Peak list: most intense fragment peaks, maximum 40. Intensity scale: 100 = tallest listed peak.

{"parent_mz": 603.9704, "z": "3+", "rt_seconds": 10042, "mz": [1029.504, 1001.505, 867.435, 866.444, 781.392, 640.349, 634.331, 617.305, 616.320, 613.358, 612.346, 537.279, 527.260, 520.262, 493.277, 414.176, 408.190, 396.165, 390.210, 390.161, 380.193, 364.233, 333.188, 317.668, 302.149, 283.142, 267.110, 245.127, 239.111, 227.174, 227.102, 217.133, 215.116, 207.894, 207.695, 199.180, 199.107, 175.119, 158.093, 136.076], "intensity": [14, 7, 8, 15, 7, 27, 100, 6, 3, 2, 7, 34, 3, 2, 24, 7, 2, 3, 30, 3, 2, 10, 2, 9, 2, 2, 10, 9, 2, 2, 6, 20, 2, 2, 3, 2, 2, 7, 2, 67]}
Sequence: IIHEFPEYFPFGTGR, very strong, 99%
Mods: none
Formula: C88H120N20O22
Matched intensity: 95%
From protein: Replication protein A3 (RPA3, A0A674GXB1)
Position in protein: 228-242
Taxon: Taeniopygia guttata
Measured neutral mass: 1808.889 Da
Explained peaks: 175.12 = y1, 333.19 = y3, 390.21 = y4, 537.28 = y5, 634.33 = y6, 317.67 = y6^2, 781.39 = y7, 227.17 = b2, 364.23 = b3, 493.28 = b4, 640.35 = b5, 866.44 = b7, 1029.50 = b8, 158.09 = y1-NH3, 215.12 = y2-NH3, 616.32 = y6-H2O, 617.31 = y6-NH3, 199.18 = a2, 612.35 = a5, 1001.51 = a8, 199.11 = int(PE-CO), 217.13 = int(FP-CO), 227.10 = int(PE), 245.13 = int(FP), 267.11 = int(HE), 302.15 = int(PFG), 380.19 = int(IHE), 396.17 = int(HEF-H2O), 408.19 = int(YFP), 414.18 = int(HEF), 527.26 = int(IHEF), 136.08 = imm. Y

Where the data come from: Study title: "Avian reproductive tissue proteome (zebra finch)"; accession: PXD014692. Taxonomy: Taeniopygia guttata. Sample details: run type: fraction series; extract: RIPA buffer protein extract, SDS-PAGE in-gel tryptic digest. The proteins underwent trypsin digestion. How were the spectra acquired? On Q Exactive, using HCD.